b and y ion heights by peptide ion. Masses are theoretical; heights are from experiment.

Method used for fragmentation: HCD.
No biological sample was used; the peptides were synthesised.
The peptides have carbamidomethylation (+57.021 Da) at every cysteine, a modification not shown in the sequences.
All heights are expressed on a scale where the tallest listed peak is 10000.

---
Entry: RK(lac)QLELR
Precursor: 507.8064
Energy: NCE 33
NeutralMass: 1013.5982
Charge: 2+
peakList:
  288.203: 10000  # y2
  727.410: 9482  # b5
  175.119: 5786  # y1
  858.504: 2244  # y6
  840.494: 1891  # b6
  598.367: 1398  # b4
  485.283: 913  # b3
  658.388: 848  # y5
  357.224: 268  # b2
  530.330: 235  # y4
  364.208: 233  # b5^2
  299.687: 161  # b4^2
  417.246: 155  # y3

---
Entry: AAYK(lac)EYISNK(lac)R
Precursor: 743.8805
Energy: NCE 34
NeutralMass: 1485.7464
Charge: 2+
peakList:
  981.500: 10000  # y7
  852.457: 7617  # y6
  576.310: 5981  # y4
  689.394: 3738  # y5
  1181.616: 3689  # y8
  175.119: 2971  # y1
  1344.679: 1054  # y9
  375.235: 842  # y2
  489.278: 815  # y3
  306.145: 756  # b3
  635.304: 515  # b5
  506.261: 502  # b4
  143.081: 301  # b2
  798.367: 232  # b6
  672.843: 228  # y9^2
  1112.526: 217  # b9
  591.312: 208  # y8^2

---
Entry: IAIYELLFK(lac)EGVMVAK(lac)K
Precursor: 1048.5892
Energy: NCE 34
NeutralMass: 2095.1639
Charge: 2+
peakList:
  418.266: 10000  # y3
  347.229: 8486  # y2
  590.318: 7905  # b5
  185.128: 7700  # b2
  933.507: 6333  # y8
  804.465: 6265  # y7
  1280.692: 6030  # y10
  648.375: 5518  # y5
  1133.623: 5327  # y9
  298.213: 4778  # b3
  517.334: 4761  # y4
  703.403: 3711  # b6
  1393.776: 3337  # y11
  147.113: 3132  # y1
  461.276: 2708  # b4
  747.443: 1309  # y6

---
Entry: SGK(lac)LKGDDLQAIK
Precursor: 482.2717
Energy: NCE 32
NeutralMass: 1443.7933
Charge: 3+
peakList:
  147.113: 10000  # y1
  345.177: 5205  # b3
  459.293: 4475  # y4
  679.388: 3894  # y12^2
  494.277: 3792  # y9^2
  145.061: 3779  # b2
  859.452: 2976  # y8
  331.234: 2864  # y3
  650.877: 2761  # y11^2
  260.197: 2333  # y2
  550.819: 2124  # y10^2
  687.404: 1678  # y6
  458.261: 1144  # b4
  987.547: 1024  # y9
  986.515: 983  # b9
  572.377: 963  # y5
  873.431: 740  # b8
  802.430: 710  # y7
  430.230: 526  # y8^2
  230.150: 401  # y4^2
  1185.611: 353  # b11
  758.404: 351  # b7
  493.761: 253  # b9^2
  286.692: 241  # y5^2
  557.791: 223  # b10^2
  1114.574: 222  # b10
  166.121: 173  # y3^2
  401.719: 96  # y7^2

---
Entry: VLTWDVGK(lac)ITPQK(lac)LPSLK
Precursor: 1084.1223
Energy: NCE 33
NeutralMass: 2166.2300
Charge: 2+
peakList:
  444.282: 10000  # y4
  982.593: 7886  # y8
  1083.641: 4978  # y9
  1453.862: 4143  # y12
  1196.725: 3118  # y10
  557.366: 2822  # y5
  213.160: 2307  # b2
  314.207: 2163  # b3
  615.314: 1722  # b5
  147.113: 1549  # y1
  757.482: 1415  # y6
  347.229: 1279  # y3
  260.197: 1010  # y2
  1667.958: 1000  # y14
  1396.841: 804  # y11
  971.520: 726  # b8
  1552.931: 693  # y13
  885.540: 621  # y7
  771.404: 363  # b7

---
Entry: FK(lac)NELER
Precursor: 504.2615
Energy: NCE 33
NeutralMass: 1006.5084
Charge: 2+
peakList:
  660.331: 10000  # y5
  860.447: 3271  # y6
  175.119: 1484  # y1
  546.288: 1249  # y4
  348.192: 1101  # b2
  417.246: 1073  # y3
  304.162: 522  # y2
  430.727: 477  # y6^2
  462.235: 206  # b3
  591.277: 125  # b4
  704.361: 17  # b5

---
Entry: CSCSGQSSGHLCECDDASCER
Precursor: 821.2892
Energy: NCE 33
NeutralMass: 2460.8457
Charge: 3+
peakList:
  1301.419: 10000  # y10
  1027.883: 8354  # y18^2
  1414.503: 6753  # y11
  984.367: 6699  # y17^2
  891.827: 6494  # y15^2
  622.261: 6318  # y5
  248.070: 6304  # b2
  1107.899: 5249  # y19^2
  1012.346: 4331  # y8
  737.288: 4238  # y6
  1141.388: 4204  # y9
  408.101: 3630  # b3
  776.285: 2969  # y12^2
  848.311: 2715  # y14^2
  852.315: 2568  # y7
  1151.415: 2542  # y20^2
  551.224: 2456  # y4
  804.795: 1996  # y13^2
  175.119: 1874  # y1
  369.148: 1268  # y6^2
  1608.583: 1143  # y13
  464.192: 897  # y3
  1551.562: 887  # y12
  1782.648: 698  # y15
  1695.616: 668  # y14
  524.682: 598  # b10^2
  304.162: 554  # y2
  495.133: 529  # b4
  955.857: 484  # y16^2
  506.677: 334  # y8^2
  1048.357: 283  # b10
  552.154: 242  # b5
  680.213: 224  # b6
  571.198: 213  # y9^2
  651.213: 209  # y10^2
  707.755: 163  # y11^2

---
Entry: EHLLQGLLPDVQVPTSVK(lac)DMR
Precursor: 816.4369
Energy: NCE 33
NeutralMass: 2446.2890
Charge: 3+
peakList:
  1005.503: 10000  # y8
  904.525: 3367  # b8
  791.441: 2345  # b7
  306.159: 2076  # y2
  503.255: 1205  # y8^2
  1104.572: 1116  # y9
  807.403: 999  # y6
  175.119: 886  # y1
  908.451: 879  # y7
  678.357: 777  # b6
  380.193: 772  # b3
  1232.630: 542  # y10
  1116.605: 514  # b10
  1215.673: 489  # b11
  267.109: 486  # b2
  493.277: 435  # b4
  621.336: 401  # b5
  1343.732: 345  # b12
  720.371: 337  # y5
  396.224: 195  # b7^2
  1442.800: 184  # b13
  452.766: 182  # b8^2
  311.171: 171  # b5^2
  247.142: 153  # b4^2
  1543.778: 142  # y13
  552.790: 132  # y9^2
  421.186: 129  # y3
  558.806: 115  # b10^2

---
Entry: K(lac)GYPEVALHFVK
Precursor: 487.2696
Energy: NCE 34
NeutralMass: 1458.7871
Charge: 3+
peakList:
  421.208: 10000  # b3
  714.430: 4419  # y6
  258.145: 4285  # b2
  647.304: 3467  # b5
  530.309: 3254  # y4
  147.113: 3176  # y1
  520.300: 2844  # y9^2
  813.498: 2798  # y7
  393.250: 2461  # y3
  518.261: 1914  # b4
  643.393: 1832  # y5
  942.541: 1418  # y8
  246.181: 1193  # y2
  265.658: 1102  # y4^2
  1039.594: 1065  # y9
  746.372: 906  # b6
  357.719: 630  # y6^2
  817.409: 434  # b7
  630.343: 432  # y11^2
  197.128: 403  # y3^2
  409.208: 319  # b7^2
  930.493: 310  # b8
  534.280: 227  # b9^2
  324.155: 221  # b5^2

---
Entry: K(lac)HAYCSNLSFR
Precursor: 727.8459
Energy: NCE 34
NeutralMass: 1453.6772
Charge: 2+
peakList:
  175.119: 10000  # y1
  723.378: 6855  # y6
  322.187: 522  # y2
  338.182: 463  # b2
  409.219: 455  # y3

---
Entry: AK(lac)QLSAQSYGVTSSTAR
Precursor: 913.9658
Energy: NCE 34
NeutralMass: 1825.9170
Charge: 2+
peakList:
  1314.628: 10000  # y13
  272.160: 8838  # b2
  400.219: 7251  # b3
  1028.501: 6763  # y10
  1227.596: 6040  # y12
  1156.559: 5474  # y11
  1427.713: 5327  # y14
  778.389: 4785  # y15^2
  778.405: 4785  # y8
  622.315: 3069  # y6
  1555.771: 2947  # y15
  941.469: 2668  # y9
  175.119: 1641  # y1
  513.303: 1622  # b4
  521.268: 1606  # y5
  721.384: 829  # y7
  434.236: 783  # y4
  347.204: 582  # y3
  246.156: 544  # y2
  600.335: 411  # b5
  671.372: 344  # b6

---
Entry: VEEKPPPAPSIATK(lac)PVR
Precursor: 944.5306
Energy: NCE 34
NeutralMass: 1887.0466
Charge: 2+
peakList:
  653.380: 10000  # y12^2
  1402.805: 8716  # y13
  229.118: 8418  # b2
  1208.700: 7495  # y11
  701.906: 7246  # y13^2
  1305.753: 5630  # y12
  175.119: 5488  # y1
  1040.610: 3367  # y9
  358.161: 3115  # b3
  583.309: 2852  # b5
  743.441: 2494  # y6
  520.809: 2023  # y9^2